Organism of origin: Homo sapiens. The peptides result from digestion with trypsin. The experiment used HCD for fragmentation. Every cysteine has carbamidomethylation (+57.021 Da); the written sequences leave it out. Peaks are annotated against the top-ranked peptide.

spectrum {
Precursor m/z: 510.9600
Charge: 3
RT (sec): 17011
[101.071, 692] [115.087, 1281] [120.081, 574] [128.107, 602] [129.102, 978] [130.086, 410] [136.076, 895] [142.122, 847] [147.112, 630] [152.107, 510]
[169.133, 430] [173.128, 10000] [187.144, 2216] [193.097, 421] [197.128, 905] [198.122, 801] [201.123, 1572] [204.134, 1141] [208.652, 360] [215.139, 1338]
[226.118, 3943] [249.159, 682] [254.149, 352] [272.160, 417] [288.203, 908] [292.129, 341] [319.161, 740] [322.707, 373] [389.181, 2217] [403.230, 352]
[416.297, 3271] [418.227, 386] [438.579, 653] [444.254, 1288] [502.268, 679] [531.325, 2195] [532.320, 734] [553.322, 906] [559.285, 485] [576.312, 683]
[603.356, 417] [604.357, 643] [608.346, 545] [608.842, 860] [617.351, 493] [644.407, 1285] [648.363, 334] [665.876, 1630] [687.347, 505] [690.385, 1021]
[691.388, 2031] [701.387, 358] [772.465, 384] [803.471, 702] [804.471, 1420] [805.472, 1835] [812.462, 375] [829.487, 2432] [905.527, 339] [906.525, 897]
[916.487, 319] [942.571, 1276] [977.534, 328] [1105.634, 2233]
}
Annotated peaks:
147.11,y1 +K
416.30,y3 +IR
208.65,y3²⁺
531.33,y4 +D
644.41,y5 +L
322.71,y5²⁺
772.47,y6 +Q
829.49,y7 +G
942.57,y8 +L
1105.63,y9 +Y
553.32,y9²⁺
617.35,y10²⁺ +Q
665.88,y11²⁺ +P
444.25,y11³⁺
201.12,b2 +SI
129.10,y1-H2O
130.09,y1-NH3
812.46,y7-NH3
608.35,y10-H2O²⁺
608.84,y10-NH3²⁺
173.13,a2
198.12,int. PQ-CO
226.12,int. PQ
292.13,int. QY
389.18,int. PQY
502.27,int. IPQY
559.29,int. PQYLG
687.35,int. PQYLGQ
101.07,Q immonium
136.08,Y immonium
Best match: SIPQYLGQLDIRK - 99%
Modified residues: none | Mass error: +1.0 ppm | Bond coverage: 10 of 12 | Source protein: Armadillo repeat-containing protein 12 (ARMC12, Q5T9G4) | Protein's organism: Homo sapiens